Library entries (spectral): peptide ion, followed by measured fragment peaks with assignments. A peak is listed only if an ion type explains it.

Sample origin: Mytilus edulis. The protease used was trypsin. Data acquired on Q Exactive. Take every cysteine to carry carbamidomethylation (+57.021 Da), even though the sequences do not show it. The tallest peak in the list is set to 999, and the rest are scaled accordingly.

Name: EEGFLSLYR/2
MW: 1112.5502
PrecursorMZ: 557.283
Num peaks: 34
84.045 189 Imm-E-H2O
86.097 348 Imm-L/I
102.055 136 a1
120.081 999 Imm-F
136.075 117 Imm-Y
158.092 45 y1-NH3
173.128 41 int. LS-CO
175.118 240 y1
177.102 258 int. GF-CO
187.070 12 int. EG
201.123 52 int. LS
205.097 57 int. GF
231.097 210 a2
241.081 253 b2-H2O
259.091 63 b2
298.103 88 b3-H2O
316.113 35 b3
318.181 10 int. GFL
321.154 163 y2-NH3
338.181 135 y2
405.212 23 int. GFLS
434.238 28 y3-NH3
445.170 65 b4-H2O
451.265 149 y3
520.287 13 y4-H2O
521.271 32 y4-NH3
538.297 889 y4
633.371 57 y5-H2O
651.380 704 y5
798.447 102 y6
837.463 12 y7-H2O
838.442 28 y7-NH3
855.470 537 y7
984.505 39 y8
Estimated probability: 99%